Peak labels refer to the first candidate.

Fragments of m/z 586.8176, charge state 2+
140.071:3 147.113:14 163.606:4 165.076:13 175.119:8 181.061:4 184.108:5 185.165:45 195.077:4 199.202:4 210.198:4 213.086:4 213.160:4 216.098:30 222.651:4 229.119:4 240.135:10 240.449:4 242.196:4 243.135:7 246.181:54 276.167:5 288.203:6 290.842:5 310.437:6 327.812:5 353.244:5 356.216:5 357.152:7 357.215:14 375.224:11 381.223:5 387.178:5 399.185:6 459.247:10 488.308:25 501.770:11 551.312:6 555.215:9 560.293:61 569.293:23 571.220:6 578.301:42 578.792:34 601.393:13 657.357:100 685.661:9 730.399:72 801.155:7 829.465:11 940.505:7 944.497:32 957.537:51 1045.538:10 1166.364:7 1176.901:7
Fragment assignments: [(147.113, "y1"), (246.181, "y2"), (375.224, "y3"), (488.308, "y4"), (601.393, "y5"), (957.537, "y8"), (216.098, "b2"), (357.215, "y3-H2O"), (940.505, "y8-NH3"), (555.215, "b5-NH3"), (578.301, "precursor-NH3 2+"), (356.216, "int. ILE"), (357.152, "int. NNQ")]
Peptide call: TNNNQILEVK (confident, 99%)
Monoisotopic mass: 1171.6197 Da
Error: +0.8 ppm
Cleavages seen: 6 of 9
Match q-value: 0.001
Protein match: Protein AF-9 (Mllt3, A2AM29)
Residues: 474-483
Precursor neutral mass: 1171.621 Da
Order not shown by the fragments: T1-N2, N3-Q5

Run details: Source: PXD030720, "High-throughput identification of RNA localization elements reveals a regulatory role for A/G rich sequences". Species sampled: Mus musculus. Recorded for this sample: material: RNA pull-down eluate from differentiated neuronal cell lysate; extract: desthiobiotinylated RNA affinity purification. The proteins underwent trypsin digestion. The instrument in this experiment was Q Exactive HF. Fragments with a clear isotope pattern were recalculated as singly charged ions.